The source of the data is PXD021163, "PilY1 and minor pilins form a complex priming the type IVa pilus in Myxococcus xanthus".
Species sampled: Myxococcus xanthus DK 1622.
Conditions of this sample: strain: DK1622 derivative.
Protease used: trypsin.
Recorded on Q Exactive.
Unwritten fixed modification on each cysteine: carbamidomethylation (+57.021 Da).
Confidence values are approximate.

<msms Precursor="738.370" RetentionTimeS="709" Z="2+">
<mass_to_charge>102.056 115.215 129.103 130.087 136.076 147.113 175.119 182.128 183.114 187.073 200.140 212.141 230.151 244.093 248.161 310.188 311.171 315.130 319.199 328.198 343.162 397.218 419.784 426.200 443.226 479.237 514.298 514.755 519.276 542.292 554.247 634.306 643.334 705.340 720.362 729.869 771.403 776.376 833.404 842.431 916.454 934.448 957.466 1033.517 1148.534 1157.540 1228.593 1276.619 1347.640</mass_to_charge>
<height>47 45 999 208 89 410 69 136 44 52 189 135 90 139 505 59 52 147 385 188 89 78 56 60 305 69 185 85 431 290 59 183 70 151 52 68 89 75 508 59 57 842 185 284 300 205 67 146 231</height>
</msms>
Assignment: KAQDVTGAADAEATK (99%)
Modified residues: none; Intensity explained: 94%; Backbone bonds with an ion: 14 of 14; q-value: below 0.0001; Source protein: Protein HflC (hflC, Q1D7J8); Organism: Myxococcus xanthus
Fragment annotation: 102.056: E immonium, 129.103: y1-H2O, 130.087: y1-NH3, 147.113: y1, 182.128: b2-H2O, 183.114: b2-NH3, 187.073: int AD, 200.140: b2, 230.151: y2-H2O, 244.093: int QD, 248.161: y2, 310.188: b3-H2O, 311.171: b3-NH3, 315.130: int AQD, 319.199: y3, 328.198: b3, 343.162: int QDV, 426.200: b4-NH3, 443.226: b4, 479.237: b10^2+, 514.298: a5, 514.755: b11^2+, 519.276: y5, 542.292: b5, 634.306: y6, 643.334: b6, 705.340: y7, 729.869: p-NH3^2+, 771.403: b8, 776.376: y8, 833.404: y9, 842.431: b9, 916.454: y10-H2O, 934.448: y10, 957.466: b10, 1033.517: y11, 1148.534: y12, 1157.540: b12, 1228.593: b13, 1276.619: y13, 1347.640: y14